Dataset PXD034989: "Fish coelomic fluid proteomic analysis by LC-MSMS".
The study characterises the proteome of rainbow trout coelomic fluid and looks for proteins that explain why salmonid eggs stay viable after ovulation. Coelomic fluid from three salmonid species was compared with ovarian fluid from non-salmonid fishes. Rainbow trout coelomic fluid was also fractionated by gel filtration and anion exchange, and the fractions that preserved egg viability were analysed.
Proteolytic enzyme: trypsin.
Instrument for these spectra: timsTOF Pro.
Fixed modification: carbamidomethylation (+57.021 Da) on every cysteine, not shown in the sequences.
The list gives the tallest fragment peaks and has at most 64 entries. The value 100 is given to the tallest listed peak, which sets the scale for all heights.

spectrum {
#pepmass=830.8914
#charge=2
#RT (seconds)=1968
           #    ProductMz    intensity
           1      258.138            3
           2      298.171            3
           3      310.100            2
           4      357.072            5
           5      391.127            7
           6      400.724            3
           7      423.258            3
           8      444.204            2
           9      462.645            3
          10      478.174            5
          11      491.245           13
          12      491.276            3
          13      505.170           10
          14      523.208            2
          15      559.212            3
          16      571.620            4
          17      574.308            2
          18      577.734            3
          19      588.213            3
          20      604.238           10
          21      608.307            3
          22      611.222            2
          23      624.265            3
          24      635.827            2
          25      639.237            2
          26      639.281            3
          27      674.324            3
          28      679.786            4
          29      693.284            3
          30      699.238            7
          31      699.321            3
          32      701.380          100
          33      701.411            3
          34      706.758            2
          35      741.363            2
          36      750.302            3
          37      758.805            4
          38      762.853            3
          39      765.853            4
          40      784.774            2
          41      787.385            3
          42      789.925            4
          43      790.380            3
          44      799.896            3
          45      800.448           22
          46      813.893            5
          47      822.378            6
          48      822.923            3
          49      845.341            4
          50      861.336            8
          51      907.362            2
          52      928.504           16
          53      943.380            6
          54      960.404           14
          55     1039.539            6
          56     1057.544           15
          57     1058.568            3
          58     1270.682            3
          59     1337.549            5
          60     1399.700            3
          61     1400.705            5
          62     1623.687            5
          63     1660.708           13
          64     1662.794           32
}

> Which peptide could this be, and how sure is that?
NM[+15.9949]ENVEQVPLSQEK (confidence 99%)

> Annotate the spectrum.
b3 (391.127); y7^2 (400.724); y4 (491.245); b4 (505.170); b5 (604.238); y11^2 (635.827); y6 (701.380); y7 (800.448); p-NH3^2 (822.378); b7 (861.336); y8 (928.504); b8-NH3 (943.380); b8 (960.404); y9-H2O (1039.539); y9 (1057.544); y12 (1399.700); y12 iso1 (1400.705)